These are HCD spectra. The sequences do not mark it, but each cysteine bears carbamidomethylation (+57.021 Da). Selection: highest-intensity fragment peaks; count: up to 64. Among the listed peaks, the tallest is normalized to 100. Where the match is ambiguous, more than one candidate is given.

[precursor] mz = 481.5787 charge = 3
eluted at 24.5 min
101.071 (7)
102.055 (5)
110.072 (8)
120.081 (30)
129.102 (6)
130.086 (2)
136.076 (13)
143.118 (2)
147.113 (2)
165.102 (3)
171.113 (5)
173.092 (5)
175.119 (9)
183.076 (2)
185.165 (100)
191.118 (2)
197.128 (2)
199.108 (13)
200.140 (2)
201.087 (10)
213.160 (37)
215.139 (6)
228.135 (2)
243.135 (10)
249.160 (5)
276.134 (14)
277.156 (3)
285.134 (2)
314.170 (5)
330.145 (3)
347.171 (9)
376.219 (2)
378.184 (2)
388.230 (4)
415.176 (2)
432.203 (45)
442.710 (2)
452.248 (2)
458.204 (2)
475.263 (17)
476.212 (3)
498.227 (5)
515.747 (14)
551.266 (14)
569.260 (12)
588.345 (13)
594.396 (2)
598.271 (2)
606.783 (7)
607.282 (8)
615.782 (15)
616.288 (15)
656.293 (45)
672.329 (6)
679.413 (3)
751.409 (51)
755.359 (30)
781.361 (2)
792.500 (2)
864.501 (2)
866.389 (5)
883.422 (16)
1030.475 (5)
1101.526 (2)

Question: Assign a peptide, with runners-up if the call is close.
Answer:
  VLEAFQVSHPCR	very high

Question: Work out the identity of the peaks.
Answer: {"101.071": "Imm-Q", "102.055": "Imm-E", "110.072": "Imm-H", "120.081": "Imm-F", "173.092": "EA-CO internal", "175.119": "y1+", "183.076": "EA-H2O internal", "185.165": "a2+", "200.140": "QV-CO internal", "201.087": "EA internal", "213.160": "b2+", "215.139": "LE-CO internal", "228.135": "QV internal", "243.135": "LE internal", "276.134": "FQ internal", "285.134": "y4++", "314.170": "LEA internal", "347.171": "AFQ internal", "378.184": "y6++", "415.176": "y3-NH3+", "432.203": "y3+", "476.212": "EAFQ internal", "515.747": "y8++", "551.266": "y9++", "569.260": "y4+", "606.783": "y10-H2O++", "607.282": "y10-H2O++ iso1", "615.782": "y10++", "616.288": "y10++ iso1", "656.293": "y5+", "672.329": "y11++", "755.359": "y6+", "866.389": "y7-NH3+", "883.422": "y7+", "1101.526": "y9+"}

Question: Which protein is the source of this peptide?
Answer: Maleylacetoacetate isomerase (GSTZ1, O43708), residues 195 to 206.

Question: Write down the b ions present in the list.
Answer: b2.